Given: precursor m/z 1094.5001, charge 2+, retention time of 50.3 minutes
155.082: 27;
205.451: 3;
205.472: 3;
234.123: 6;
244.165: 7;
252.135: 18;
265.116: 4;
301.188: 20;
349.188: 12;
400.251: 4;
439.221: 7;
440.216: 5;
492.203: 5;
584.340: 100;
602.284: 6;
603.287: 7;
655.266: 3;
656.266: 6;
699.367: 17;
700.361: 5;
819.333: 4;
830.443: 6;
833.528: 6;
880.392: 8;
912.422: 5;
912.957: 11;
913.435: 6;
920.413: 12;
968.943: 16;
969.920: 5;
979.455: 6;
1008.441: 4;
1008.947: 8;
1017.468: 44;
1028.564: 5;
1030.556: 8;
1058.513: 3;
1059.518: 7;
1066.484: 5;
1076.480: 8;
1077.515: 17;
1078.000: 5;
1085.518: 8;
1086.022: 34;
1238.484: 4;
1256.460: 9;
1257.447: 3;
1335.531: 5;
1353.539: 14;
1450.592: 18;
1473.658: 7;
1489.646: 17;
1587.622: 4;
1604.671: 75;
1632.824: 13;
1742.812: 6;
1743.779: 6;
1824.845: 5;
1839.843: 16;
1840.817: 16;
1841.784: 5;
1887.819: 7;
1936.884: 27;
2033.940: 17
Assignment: GPPPPPGDENREMDDPSVGPK
Assignment confidence: probable, 90%
Mods: none | Precursor error: -2.1 ppm | Explained intensity: 59% | Cleavages seen: 9 of 20 | Protein match: Splicing factor 3B subunit 2 (SF3B2, Q13435) | Position in protein: 248-268 | Species: Homo sapiens | Precursor neutral mass: 2186.986 Da | Residues the ladder does not order: G1-P2, P5-D8, E9-D14, P16-S17, P20-K21
Fragment annotation: 584.34 y6; 1604.67 b15; 1017.47 y19(2+); 1936.88 y18; 155.08 b2; 301.19 y3; 252.14 b3; 1489.65 b14; 699.37 y7; 2033.94 y19; 1839.84 y17; 968.94 y18(2+); 920.41 y17(2+); 349.19 b4; 1008.95 y19-NH3(2+); 244.17 y2; 1887.82 b18; 1473.66 y13; 234.12 b3-H2O; 1587.62 b15-NH3; 400.25 y4

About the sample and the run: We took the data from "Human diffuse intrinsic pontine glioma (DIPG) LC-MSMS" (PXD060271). Sampled organism(s): Homo sapiens. Digested with trypsin. Acquisition details: instrument Q Exactive HF, fragmentation HCD.